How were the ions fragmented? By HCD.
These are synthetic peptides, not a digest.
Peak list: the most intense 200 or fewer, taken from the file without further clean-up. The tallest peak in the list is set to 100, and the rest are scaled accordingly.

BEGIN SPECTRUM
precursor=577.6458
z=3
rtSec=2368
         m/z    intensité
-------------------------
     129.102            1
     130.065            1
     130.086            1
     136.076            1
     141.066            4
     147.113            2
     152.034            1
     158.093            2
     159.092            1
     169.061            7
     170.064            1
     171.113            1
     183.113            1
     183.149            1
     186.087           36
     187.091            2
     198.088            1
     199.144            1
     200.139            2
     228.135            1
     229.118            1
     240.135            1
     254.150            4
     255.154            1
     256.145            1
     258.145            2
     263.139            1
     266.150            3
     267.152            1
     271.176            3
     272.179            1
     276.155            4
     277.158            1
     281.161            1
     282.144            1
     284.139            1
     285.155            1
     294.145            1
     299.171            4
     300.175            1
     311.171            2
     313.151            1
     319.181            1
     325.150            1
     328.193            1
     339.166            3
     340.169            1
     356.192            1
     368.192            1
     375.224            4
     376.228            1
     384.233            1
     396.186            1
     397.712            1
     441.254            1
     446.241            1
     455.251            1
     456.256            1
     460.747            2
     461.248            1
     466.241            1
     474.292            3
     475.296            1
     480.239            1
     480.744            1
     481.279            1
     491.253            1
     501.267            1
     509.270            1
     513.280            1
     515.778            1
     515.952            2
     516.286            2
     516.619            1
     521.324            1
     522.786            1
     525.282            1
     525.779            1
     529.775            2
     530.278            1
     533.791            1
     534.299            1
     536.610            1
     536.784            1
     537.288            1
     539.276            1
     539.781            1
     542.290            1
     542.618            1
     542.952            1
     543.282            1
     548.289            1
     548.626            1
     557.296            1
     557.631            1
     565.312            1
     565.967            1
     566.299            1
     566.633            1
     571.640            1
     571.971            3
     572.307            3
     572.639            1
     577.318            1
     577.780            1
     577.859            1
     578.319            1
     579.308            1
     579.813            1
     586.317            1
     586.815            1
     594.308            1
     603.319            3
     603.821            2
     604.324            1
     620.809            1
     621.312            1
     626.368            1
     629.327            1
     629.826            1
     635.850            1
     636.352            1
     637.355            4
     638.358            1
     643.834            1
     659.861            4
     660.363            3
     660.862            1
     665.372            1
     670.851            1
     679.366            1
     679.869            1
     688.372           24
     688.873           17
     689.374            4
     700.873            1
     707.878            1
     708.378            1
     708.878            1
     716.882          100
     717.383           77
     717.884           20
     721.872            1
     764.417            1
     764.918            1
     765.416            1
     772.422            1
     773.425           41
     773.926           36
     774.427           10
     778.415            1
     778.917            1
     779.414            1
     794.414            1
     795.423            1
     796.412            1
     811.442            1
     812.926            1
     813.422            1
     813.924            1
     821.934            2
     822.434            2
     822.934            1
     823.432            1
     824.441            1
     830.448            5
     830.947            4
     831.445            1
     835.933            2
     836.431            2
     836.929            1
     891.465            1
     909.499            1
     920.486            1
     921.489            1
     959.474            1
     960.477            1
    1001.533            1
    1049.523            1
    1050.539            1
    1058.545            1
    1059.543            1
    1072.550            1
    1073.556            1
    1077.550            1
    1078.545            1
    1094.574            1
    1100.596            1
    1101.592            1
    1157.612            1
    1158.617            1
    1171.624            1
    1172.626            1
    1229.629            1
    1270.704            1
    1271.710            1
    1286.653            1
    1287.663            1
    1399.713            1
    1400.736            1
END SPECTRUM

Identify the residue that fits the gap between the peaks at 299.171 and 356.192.
Taking the difference yields 57.021, in agreement with glycine (G), residue mass 57.021.

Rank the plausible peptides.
{"ANIGGLREPWYVVEK": "99%"}

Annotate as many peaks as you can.
y1: 147.113
y2: 276.155
y3: 375.224
y4: 474.292
y5: 637.355
y5++: 319.181
y7: 920.486
y7++: 460.747
y8: 1049.523
y9++: 603.319
y10++: 659.861
y11++: 688.372
y12++: 716.882
y13++: 773.425
y13+++: 515.952
y14++: 830.448
b2: 186.087
b3: 299.171
b4: 356.192
b8: 811.442
b10: 1094.574
b11++: 629.327
y1-H2O: 129.102
y1-NH3: 130.086
y2-H2O: 258.145
y9-H2O++: 594.308
y11-H2O++: 679.366
y12-H2O++: 707.878
y13-H2O++: 764.417
y13-NH3++: 764.918
y14-NH3++: 821.934
b2-NH3: 169.061
b3-H2O: 281.161
b3-NH3: 282.144
b4-NH3: 339.166
b5-NH3: 396.186
b6-NH3: 509.270
b7-NH3: 665.372
b8-NH3: 794.414
b8-NH3++: 397.712
b9-NH3: 891.465
b9-NH3++: 446.241
b10-NH3: 1077.550
b10-NH3++: 539.276
b11-NH3++: 620.809
a2: 158.093
a3: 271.176
parent-H2O+++: 571.640
parent-NH3+++: 571.971
int. IG: 171.113
int. VV: 199.144
int. NI-CO: 200.139
int. NI: 228.135
int. VE: 229.118
int. PW-CO: 256.145
int. YV: 263.139
int. PW: 284.139
int. NIG: 285.155
int. GGLR: 384.233
int. GLRE: 456.256
int. YVVE: 491.253
int. WYVV: 548.289
imm. Y: 136.076
imm. W: 159.092
b2-NH3 13C: 170.064
b2 13C: 187.091
a3 13C: 272.179
y2 13C: 277.158
b3 13C: 300.175
b4-NH3 13C: 340.169
y3 13C: 376.228
y7++ 13C: 461.248
y4 13C: 475.296
y13+++ 13C: 516.286
y13+++ 13C2: 516.619
b10-NH3++ 13C: 539.781
parent-NH3+++ 13C: 572.307
parent-NH3+++ 13C2: 572.639
y9++ 13C: 603.821
y9++ 13C2: 604.324
b11-NH3++ 13C: 621.312
b11++ 13C: 629.826
y5 13C: 638.358
y10++ 13C: 660.363
y10++ 13C2: 660.862
y11-H2O++ 13C: 679.869
y11++ 13C: 688.873
y11++ 13C2: 689.374
y12-H2O++ 13C: 708.378
y12-H2O++ 13C2: 708.878
y12++ 13C: 717.383
y12++ 13C2: 717.884
y13-NH3++ 13C: 765.416
y13++ 13C: 773.926
y13++ 13C2: 774.427
b8-NH3 13C: 795.423
y14-NH3++ 13C: 822.434
y14-NH3++ 13C2: 822.934
y14++ 13C: 830.947
y14++ 13C2: 831.445
y7 13C: 921.489
b10-NH3 13C: 1078.545